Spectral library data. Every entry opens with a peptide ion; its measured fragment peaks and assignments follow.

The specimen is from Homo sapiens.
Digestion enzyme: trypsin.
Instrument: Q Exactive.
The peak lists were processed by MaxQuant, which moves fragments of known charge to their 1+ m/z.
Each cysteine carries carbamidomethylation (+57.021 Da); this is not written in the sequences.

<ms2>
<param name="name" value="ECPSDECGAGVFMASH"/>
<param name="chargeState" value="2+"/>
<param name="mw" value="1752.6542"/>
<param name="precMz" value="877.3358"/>
<peak_mz>120.0816 129.0671 129.1029 130.0874 136.0768 139.0517 144.0491 146.2957 147.0777 147.1141 155.0715 155.0829 156.0782 157.0990 159.0938 160.0434 173.0937 173.1300 174.1620 175.1207 176.0202 178.0543 185.0935 201.1250 210.0269 225.1006 226.1209 230.0198 230.0397 243.1100 244.0953 259.1066 260.0431 282.1111 290.0826 293.1622 300.1217 314.1461 328.1247 357.2173 429.1647 445.1899 447.1885 453.2495 465.1923 475.2345 492.2971 504.2657 511.1965 560.2816 592.2623 678.2800 683.3184 684.3203 746.9150 748.3530 797.4146 831.3734 832.4009 859.4472 1036.4438 1059.9958 1383.5638 1440.5603</peak_mz>
<y>19 40 22 8 83 6 6 6 25 11 15 6 51 11 6 15 9 27 7 15 6 100 13 14 34 14 7 6 13 31 15 8 11 16 13 6 19 19 6 18 17 7 18 15 15 7 18 6 7 7 12 7 14 23 7 7 20 6 12 20 8 8 8 15</y>
<assignment>"imm(F)" "" "" "" "" "" "" "" "" "" "" "" "y1" "" "" "" "" "" "" "" "" "" "" "" "" "y2-H2O" "" "" "" "y2" "" "" "" "" "b2" "" "" "y3" "" "" "" "y4" "" "" "" "" "" "" "" "" "y5" "" "" "" "" "y7" "" "" "" "" "y10" "" "" ""</assignment>
</ms2>
Est. probability: 99%